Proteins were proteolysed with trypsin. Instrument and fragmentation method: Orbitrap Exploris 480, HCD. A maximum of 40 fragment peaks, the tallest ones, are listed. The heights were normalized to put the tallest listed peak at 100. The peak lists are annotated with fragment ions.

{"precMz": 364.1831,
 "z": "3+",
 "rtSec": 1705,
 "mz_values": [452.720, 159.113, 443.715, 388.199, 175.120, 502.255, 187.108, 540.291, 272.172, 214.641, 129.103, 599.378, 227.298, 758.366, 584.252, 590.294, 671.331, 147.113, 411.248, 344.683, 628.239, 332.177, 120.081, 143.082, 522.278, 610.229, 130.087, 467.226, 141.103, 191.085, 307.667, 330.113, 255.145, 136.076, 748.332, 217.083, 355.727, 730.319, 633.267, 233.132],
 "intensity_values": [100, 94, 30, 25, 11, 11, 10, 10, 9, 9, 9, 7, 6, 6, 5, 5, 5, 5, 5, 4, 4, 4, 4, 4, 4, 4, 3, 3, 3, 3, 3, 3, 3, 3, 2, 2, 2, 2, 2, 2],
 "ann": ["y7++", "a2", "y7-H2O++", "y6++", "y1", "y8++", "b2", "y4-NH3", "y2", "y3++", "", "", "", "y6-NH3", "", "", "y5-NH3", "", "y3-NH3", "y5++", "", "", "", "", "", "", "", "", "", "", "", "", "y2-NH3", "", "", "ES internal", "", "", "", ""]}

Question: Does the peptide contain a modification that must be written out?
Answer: No, none to report.

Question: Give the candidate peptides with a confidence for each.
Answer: SVESMERPR [0.99]

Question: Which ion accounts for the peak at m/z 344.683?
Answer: m/z 344.683 is due to y5++, that is, the last 5 residues (MERPR), charge 2+.

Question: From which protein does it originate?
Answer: Eukaryotic translation initiation factor 4B2 (EIF4B2, Q9SAD7), residues 499 to 507; number of other genes with the same peptide: 1.

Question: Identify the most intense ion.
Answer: The ion y7++ accounts for m/z 452.720: the last 7 residues (ESMERPR), charge 2+.

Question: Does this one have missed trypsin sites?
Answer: No missed cleavages.